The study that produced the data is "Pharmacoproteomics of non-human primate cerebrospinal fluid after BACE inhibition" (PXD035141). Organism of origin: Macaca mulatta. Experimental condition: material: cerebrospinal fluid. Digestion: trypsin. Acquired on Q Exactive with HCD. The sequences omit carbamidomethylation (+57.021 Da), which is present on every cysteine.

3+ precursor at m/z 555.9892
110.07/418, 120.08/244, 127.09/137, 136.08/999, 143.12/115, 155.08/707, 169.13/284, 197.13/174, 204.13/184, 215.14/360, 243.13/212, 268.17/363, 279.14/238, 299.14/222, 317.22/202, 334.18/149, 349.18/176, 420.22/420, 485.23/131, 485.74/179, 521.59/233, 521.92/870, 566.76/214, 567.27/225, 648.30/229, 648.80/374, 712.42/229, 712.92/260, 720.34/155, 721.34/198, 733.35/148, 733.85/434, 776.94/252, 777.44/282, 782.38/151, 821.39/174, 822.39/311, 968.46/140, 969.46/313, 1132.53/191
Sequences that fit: {"IEEIRLEGNPVVLGK": 0.90}
PTMs: none | Calculated monoisotopic mass: 1664.9461 Da | Mass error: -0.2 ppm | Share of listed intensity explained: 18% | Backbone bonds with an ion: 4 of 14 | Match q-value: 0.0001 | Species: Macaca mulatta | Residues the ladder does not order: E3-V12, G14-K15
Interpreted peaks:
- y2, 204.13
- y3, 317.22
- y13++, 712.42
- y14++, 776.94
- b2, 243.13
- a2, 215.14
- y13++ M+1, 712.92
- y14++ M+1, 777.44